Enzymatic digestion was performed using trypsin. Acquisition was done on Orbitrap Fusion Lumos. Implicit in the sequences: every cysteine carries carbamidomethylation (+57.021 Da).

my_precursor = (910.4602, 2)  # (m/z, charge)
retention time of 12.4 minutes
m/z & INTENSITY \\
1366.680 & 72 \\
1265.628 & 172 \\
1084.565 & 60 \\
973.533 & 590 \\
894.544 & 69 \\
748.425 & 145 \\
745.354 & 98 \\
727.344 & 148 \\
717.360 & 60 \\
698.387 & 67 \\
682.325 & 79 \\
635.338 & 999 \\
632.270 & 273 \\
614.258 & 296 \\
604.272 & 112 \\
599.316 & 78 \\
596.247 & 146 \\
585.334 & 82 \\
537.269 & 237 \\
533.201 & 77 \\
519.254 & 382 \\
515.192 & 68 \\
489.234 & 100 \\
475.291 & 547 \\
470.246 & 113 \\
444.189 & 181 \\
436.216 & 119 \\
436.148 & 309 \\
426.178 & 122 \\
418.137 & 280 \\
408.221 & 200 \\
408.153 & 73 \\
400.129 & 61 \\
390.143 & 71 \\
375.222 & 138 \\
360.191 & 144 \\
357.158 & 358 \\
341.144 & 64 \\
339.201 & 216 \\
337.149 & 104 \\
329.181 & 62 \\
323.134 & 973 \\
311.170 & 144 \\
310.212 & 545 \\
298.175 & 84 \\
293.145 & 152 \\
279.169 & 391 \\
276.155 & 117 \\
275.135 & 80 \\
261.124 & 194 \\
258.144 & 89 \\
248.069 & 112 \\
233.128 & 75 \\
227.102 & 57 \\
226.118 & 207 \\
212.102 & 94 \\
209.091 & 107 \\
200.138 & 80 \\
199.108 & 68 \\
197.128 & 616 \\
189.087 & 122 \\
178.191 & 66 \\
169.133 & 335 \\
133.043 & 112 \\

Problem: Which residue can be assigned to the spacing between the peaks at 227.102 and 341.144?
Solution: The residue matching the gap of 114.042 is asparagine (N), residue mass 114.043.

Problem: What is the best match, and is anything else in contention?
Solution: EPNLTYEPQLPYVEK (99%)

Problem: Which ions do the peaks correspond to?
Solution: 276.155: y2, 375.222: y3, 635.338: y5, 748.425: y6, 973.533: y8, 1265.628: y10, 1366.680: y11, 227.102: b2, 341.144: b3, 258.144: y2-H2O, 1084.565: y9-H2O, 209.091: b2-H2O, 323.134: b3-H2O, 436.216: b4-H2O, 537.269: b5-H2O, 199.108: a2, 311.170: internal NLT-H2O, 329.181: internal NLT, 339.201: internal PQL, 360.191: internal PYV, 489.234: internal PYVE, 599.316: internal PQLPY, 698.387: internal PQLPYV